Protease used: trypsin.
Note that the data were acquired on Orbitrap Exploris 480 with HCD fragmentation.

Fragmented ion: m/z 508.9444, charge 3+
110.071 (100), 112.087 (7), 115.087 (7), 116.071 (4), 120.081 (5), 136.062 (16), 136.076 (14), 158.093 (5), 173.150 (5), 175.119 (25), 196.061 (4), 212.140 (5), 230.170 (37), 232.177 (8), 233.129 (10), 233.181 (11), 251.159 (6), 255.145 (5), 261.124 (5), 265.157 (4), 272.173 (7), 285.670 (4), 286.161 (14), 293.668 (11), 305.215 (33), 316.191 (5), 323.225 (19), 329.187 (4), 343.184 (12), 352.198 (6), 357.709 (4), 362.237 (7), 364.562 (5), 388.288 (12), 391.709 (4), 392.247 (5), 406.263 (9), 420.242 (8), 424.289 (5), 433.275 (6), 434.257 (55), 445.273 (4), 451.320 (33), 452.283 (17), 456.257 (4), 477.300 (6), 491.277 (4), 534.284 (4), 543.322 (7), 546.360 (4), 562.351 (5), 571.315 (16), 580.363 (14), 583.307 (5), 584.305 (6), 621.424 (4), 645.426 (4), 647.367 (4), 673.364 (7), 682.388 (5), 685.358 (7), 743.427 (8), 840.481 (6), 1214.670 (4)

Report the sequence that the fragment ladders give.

The precursor ion at m/z 508.9444 carries charge 3+, so its neutral mass is 1523.811 Da.

y series | from C-terminus | start H2O + H+ (19.018):
y1 451.320: +432.302 = K(+304.21)
y2 580.363: +129.043 = E
y3 743.427: +163.064 = Y
y4 840.481: +97.054 = P
How far from the last y ion to MH+? 684.34 = a gap that this step does not resolve

b series, read from the N-terminus, beginning at a proton (1.007):
b1 434.257: +433.250 = E with the terminal +304.21
b2 571.315: +137.058 = H
b3 685.358: +114.043 = N

The matched peptide is (tmtpro)-EHNPYEK(tmtpro), calculated mass 1523.823 Da.

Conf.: confident, 99%
Peak labels:
* 110.07 = imm. H
* 136.08 = imm. Y
* 233.13 = internal-PY-28
* 261.12 = internal-PY
* 286.16 = b2^2
* 305.22 = intact tag
* 343.18 = b3^2
* 391.71 = b4^2
* 406.26 = a1
* 434.26 = b1
* 451.32 = y1
* 543.32 = a2
* 562.35 = y2-18
* 571.32 = b2
* 580.36 = y2
* 685.36 = b3
* 743.43 = y3
* 840.48 = y4